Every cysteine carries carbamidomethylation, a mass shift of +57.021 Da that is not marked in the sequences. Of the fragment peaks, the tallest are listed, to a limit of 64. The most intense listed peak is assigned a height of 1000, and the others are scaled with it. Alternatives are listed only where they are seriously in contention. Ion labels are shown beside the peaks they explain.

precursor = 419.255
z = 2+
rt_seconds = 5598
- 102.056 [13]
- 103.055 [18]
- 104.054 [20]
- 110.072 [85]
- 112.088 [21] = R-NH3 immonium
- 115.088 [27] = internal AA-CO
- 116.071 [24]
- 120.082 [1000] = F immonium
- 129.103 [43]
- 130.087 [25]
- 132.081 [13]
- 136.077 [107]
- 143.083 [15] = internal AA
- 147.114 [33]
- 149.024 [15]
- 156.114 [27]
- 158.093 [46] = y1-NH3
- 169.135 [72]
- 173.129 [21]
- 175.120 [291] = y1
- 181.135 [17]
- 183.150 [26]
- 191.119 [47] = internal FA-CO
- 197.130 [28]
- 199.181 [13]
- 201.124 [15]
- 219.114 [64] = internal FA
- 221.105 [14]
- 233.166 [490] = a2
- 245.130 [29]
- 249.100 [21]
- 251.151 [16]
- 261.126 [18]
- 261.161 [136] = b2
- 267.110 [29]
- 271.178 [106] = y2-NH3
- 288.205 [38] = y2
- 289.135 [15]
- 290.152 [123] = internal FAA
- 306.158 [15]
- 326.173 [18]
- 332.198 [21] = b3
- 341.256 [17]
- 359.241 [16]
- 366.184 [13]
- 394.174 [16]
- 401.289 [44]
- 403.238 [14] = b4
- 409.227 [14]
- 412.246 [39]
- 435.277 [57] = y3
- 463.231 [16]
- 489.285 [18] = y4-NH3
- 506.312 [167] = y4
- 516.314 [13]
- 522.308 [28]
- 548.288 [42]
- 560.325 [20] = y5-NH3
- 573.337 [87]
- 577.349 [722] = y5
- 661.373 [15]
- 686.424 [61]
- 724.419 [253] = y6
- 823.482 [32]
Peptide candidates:
1. LFAAFIR (99%)
Mods: none | Calculated monoisotopic mass: 836.4909 Da | Matched intensity: 75% | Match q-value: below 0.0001 | Source protein: Mitochondrial 54S ribosomal protein YmL16 (MRPL6, A0A1D8PRP9) | Protein positions: 199-205 | Protein's organism: Candida albicans | Neutral mass: 836.495 Da | Residues whose order the peaks leave open: none

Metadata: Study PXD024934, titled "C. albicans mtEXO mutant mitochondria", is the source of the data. In terms of species, the sample is from Candida albicans. The sample: material: isolated mitochondria; extract: FASP trypsin digest. The peptides result from digestion with trypsin. For these measurements the instrument was LTQ Orbitrap Elite and fragmentation was done by HCD.